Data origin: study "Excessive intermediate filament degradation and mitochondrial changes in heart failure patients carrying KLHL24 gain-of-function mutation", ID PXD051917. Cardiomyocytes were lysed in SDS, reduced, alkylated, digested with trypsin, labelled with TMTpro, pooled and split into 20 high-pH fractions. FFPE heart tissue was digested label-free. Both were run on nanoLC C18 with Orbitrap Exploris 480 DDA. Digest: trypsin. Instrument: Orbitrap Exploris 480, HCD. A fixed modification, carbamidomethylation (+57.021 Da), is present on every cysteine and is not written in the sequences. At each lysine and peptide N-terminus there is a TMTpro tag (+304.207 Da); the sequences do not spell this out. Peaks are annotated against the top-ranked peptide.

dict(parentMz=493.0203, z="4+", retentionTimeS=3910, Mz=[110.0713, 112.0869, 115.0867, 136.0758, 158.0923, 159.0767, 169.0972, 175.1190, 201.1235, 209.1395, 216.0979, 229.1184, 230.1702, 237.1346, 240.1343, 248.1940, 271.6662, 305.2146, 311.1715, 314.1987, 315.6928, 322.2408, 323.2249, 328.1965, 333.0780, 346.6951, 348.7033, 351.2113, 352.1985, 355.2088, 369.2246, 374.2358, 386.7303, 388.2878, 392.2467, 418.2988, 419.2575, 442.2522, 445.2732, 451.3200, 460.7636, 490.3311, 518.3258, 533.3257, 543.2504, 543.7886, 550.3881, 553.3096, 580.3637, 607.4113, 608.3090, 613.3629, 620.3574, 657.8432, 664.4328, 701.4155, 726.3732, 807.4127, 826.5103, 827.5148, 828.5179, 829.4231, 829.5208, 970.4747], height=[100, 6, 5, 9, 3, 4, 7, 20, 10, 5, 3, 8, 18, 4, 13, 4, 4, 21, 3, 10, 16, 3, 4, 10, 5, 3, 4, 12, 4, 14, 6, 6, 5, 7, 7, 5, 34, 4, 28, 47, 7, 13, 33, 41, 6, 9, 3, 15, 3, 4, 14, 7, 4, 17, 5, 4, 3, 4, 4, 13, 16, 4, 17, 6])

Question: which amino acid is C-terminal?
R = arginine.

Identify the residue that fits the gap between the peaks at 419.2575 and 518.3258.
The gap is 99.0683, which matches valine (V), residue mass 99.0684.

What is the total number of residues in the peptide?
Length: 14 residues.

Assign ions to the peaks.
175.1190 (y1); 369.2246 (y3); 553.3096 (y5); 355.2088 (y6²⁺); 543.7886 (y9²⁺); 608.3090 (y10²⁺); 657.8432 (y11²⁺); 726.3732 (y12²⁺); 419.2575 (b1); 518.3258 (b2); 328.1965 (b3²⁺); 442.2522 (b5²⁺); 158.0923 (y1-NH3); 351.2113 (y3-H2O); 352.1985 (y3-NH3); 346.6951 (y6-NH3²⁺); 807.4127 (y7-NH3); 970.4747 (y8-NH3); 490.3311 (a2); 201.1235 (internal VE-CO); 209.1395 (internal VH-CO); 229.1184 (internal VE); 237.1346 (internal VH); 110.0713 (imm. H); 112.0869 (imm. R-NH3); 136.0758 (imm. Y); 305.2146 (tag ion)

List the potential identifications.
NVHVEVYDRPSPPR
How sure: 99%

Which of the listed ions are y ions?
y1, y3, y5, y6, y9, y10, y11 and y12.

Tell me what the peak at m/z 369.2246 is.
mz=369.2246; ion=y3; description=the last 3 residues (PPR), charge 1+

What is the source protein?
Titin (TTN, Q8WZ42), residues 16416 to 16429.